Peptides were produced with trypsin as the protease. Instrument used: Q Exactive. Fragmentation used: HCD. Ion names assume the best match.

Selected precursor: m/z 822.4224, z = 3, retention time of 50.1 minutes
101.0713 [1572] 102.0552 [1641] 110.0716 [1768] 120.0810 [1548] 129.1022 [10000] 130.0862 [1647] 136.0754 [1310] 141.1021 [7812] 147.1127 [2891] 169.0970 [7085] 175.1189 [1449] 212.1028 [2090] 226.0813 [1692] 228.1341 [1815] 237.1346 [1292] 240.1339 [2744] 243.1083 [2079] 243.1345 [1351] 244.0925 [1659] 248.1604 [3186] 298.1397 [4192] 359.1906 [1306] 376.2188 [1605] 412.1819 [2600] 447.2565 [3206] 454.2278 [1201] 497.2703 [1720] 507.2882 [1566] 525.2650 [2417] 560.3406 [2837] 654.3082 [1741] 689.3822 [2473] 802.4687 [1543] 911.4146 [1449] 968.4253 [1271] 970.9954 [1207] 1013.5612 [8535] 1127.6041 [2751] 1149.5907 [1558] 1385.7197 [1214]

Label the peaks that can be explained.
147.1127 y1; 248.1604 y2; 376.2188 y3; 447.2565 y4; 560.3406 y5; 689.3822 y6; 802.4687 y7; 1013.5612 y9; 507.2882 y9^2; 1127.6041 y10; 970.9954 y17^2; 169.0970 b2; 298.1397 b3; 412.1819 b4; 525.2650 b5; 654.3082 b6; 911.4146 b8; 968.4253 b9; 129.1022 y1-H2O; 130.0862 y1-NH3; 359.1906 y3-NH3; 141.1021 a2; 497.2703 a5; 212.1028 NP internal; 226.0813 EN-H2O internal; 228.1341 NL internal; 243.1345 LE internal; 244.0925 EN internal; 454.2278 PNLE internal; 101.0713 imm(Q); 102.0552 imm(E)

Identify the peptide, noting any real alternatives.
{"PAENLEEQGLEKNPNLELAQTK": "99%"}

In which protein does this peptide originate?
26S proteasome non-ATPase regulatory subunit 6 (Rpn7, Q9V3G7), residues 2 to 23.